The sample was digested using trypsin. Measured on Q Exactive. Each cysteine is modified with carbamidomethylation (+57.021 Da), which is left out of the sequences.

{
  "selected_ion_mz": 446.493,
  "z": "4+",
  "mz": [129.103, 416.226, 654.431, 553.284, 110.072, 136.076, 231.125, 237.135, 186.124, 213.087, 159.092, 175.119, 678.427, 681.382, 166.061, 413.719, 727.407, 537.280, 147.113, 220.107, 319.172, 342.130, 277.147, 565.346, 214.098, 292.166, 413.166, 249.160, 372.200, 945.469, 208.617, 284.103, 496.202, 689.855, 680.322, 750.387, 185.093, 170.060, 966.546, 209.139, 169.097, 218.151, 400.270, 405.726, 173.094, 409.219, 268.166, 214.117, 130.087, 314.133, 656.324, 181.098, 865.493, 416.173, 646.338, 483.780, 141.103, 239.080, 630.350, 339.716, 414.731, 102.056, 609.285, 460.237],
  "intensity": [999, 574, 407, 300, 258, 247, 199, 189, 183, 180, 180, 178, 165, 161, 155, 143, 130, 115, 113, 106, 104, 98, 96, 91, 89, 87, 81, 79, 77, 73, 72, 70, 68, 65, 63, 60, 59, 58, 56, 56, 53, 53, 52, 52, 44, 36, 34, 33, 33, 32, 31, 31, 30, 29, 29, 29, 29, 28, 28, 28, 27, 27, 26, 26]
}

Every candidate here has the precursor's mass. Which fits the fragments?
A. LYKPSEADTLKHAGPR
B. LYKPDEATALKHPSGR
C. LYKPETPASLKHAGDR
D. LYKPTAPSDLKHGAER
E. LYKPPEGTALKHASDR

(B)
Matched b and y ion counts: 5 for A, 12 for B, 3 for C, 4 for D and 3 for E.

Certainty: very high
Annotation:
416.226,y4
553.284,y5
110.072,Imm-H
136.076,Imm-Y
175.119,y1
681.382,y6
319.172,y3
342.130,int PDE
277.147,y5^2
413.166,int PDEA
249.160,a2
208.617,y4^2
689.855,y13^2
966.546,y9
865.493,y8
483.780,y9^2
102.056,Imm-E
460.237,y13^3